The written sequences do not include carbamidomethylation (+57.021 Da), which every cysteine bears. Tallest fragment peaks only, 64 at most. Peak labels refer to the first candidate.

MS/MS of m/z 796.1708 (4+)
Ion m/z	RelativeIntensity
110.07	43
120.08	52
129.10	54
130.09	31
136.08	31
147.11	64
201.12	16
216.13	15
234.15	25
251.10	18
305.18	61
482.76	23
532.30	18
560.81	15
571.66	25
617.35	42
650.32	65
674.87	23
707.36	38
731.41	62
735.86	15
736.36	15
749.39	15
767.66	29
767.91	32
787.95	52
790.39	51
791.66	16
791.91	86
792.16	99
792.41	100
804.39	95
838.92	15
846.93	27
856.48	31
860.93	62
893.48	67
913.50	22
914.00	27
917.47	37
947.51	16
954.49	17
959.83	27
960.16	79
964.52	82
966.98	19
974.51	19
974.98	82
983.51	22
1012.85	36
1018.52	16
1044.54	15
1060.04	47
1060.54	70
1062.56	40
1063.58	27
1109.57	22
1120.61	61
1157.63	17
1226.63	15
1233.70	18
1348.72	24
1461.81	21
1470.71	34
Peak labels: 110.07 [immonium H], 120.08 [immonium F], 129.10 [y1-H2O], 130.09 [y1-NH3], 136.08 [immonium Y], 147.11 [y1], 216.13 [y2-H2O], 234.15 [y2], 251.10 [a2], 305.18 [y3], 482.76 [y9 2+], 532.30 [y10 2+], 560.81 [y11 2+], 617.35 [y12 2+], 650.32 [b16 3+], 674.87 [y13 2+], 731.41 [y14 2+], 735.86 [b12 2+], 736.36 [b12 2+ M+1], 749.39 [b6], 787.95 [y15 2+], 791.66 [p-H2O 4+], 791.91 [p-NH3 4+], 792.16 [p-NH3 4+ M+1], 792.41 [p-NH3 4+ M+2], 804.39 [b13 2+], 856.48 [y16 2+], 860.93 [b14 2+], 893.48 [y8], 913.50 [y17 2+], 914.00 [y17 2+ M+1], 917.47 [b15 2+], 959.83 [b25 3+], 960.16 [b25 3+ M+1], 964.52 [y9], 974.98 [b16 2+], 983.51 [b26 3+], 1044.54 [b9-H2O], 1060.04 [b18 2+], 1060.54 [b18 2+ M+1], 1062.56 [b9], 1109.57 [b19 2+], 1120.61 [y11], 1233.70 [y12], 1348.72 [y13], 1461.81 [y14], 1470.71 [b12]
Proposed peptide: DYVRSKIAEYMNHLIDIGVAGFRIDASK, 0.50; alternatively DYVRSKIAEYMNHLIDIGVAGFRLDASK, 0.50
I/L variants: identical fragment masses.
Observed mass: 3180.654 Da

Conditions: Origin (species): Homo sapiens. Sample details: material: stimulated saliva; extract: LysC and trypsin digest; method: nano-LC C18 reversed phase, Q Exactive HF, top12 DDA HCD. Protease for the digest: trypsin. The peptide ions were fragmented by HCD.